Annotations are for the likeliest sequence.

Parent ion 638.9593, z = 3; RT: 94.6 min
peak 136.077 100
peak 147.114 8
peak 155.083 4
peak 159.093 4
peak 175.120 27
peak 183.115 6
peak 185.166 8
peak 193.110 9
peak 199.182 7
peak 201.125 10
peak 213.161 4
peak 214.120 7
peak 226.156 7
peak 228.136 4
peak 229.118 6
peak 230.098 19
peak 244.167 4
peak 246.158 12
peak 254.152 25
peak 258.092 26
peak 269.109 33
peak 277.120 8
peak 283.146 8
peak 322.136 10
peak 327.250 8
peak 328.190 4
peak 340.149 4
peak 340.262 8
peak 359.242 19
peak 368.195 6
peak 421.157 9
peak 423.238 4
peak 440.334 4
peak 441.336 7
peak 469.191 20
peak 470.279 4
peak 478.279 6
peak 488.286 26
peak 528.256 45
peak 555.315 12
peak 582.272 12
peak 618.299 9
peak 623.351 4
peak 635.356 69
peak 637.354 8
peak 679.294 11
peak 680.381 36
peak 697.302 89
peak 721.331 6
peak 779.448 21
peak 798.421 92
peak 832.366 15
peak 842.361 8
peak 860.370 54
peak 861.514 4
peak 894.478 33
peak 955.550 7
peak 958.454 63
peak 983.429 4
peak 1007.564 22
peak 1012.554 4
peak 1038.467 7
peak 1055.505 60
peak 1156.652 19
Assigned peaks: 136.08 (imm(Y)), 175.12 (y(1)+), 201.13 (LD-CO internal), 229.12 (LD internal), 230.10 (PC(cam)-CO internal), 246.16 (y(2)+), 258.09 (PC(cam) internal), 269.11 (b(2)+), 277.12 (FE internal), 322.14 (b(3)-H2O+), 340.15 (b(3)+), 359.24 (y(3)+), 421.16 (YPC(cam) internal), 469.19 (b(4)+), 470.28 (y(4)-H2O+), 488.29 (y(4)+), 528.26 (y(8)++), 582.27 (b(5)+), 635.36 (y(5)+), 679.29 (b(6)-H2O+), 697.30 (b(6)+), 798.42 (y(6)+), 832.37 (a(7)+), 842.36 (b(7)-H2O+), 860.37 (b(7)+), 958.45 (y(7)+), 1055.51 (y(8)+)
Match: HMAELDYPC(cam)YFEIAR (confidence 0.99)
Modified residues: carbamidomethylation on C9
Theoretical neutral mass: 1913.8440 Da
Error: +6.3 ppm
Backbone bonds with an ion: 13 of 14
Order not fixed by the main ion series: H1-M2

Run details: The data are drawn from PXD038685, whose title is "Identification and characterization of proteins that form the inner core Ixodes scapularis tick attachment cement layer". The study's record names Ixodes scapularis and Oryctolagus cuniculus. Sample conditions: extract: urea protein extract, trypsin digest. Protease used: trypsin. Analysis was carried out on Q Exactive HF.